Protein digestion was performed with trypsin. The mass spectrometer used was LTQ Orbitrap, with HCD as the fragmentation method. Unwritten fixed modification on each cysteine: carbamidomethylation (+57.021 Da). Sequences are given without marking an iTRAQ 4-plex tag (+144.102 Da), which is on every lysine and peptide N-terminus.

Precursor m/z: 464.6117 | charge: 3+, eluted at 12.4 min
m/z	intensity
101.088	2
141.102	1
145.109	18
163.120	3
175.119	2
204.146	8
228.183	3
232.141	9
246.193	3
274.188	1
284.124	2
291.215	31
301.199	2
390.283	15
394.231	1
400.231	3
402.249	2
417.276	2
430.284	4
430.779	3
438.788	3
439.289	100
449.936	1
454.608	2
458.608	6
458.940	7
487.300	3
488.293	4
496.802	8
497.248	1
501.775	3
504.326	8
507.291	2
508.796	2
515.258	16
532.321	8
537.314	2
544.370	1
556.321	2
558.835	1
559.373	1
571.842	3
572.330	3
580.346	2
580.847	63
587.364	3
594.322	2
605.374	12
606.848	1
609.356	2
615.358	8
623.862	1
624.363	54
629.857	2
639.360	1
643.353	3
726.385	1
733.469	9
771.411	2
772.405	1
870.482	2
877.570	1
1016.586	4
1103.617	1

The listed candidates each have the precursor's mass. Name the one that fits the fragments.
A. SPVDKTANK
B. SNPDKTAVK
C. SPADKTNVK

C, namely SPADKTNVK. How many b and y ions match? 4 for A, 5 for B and 14 for C.

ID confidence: near certain
Fragment assignments:
y5 2+: 439.289
y8 2+: 580.847
y1: 291.215
tag ion: 145.109
b4: 515.258
y2: 390.283
y4: 605.374
b1: 232.141
y7 2+: 532.321
y6 2+: 496.802
y3: 504.326
a1: 204.146
precursor-NH3 3+: 458.940
precursor-H2O 3+: 458.608
y5-H2O 2+: 430.284
y6-NH3 2+: 488.293
y5-NH3 2+: 430.779
y8-NH3 2+: 572.330
y8-H2O 2+: 571.842
b3: 400.231
y3-NH3: 487.300
b7 2+: 501.775
y4-H2O: 587.364
int(PADK): 556.321
int(PADKTN): 771.411
int(PAD): 284.124
a2: 301.199
b4-H2O: 497.248
y5: 877.570
y1-NH3: 274.188
b5 2+: 394.231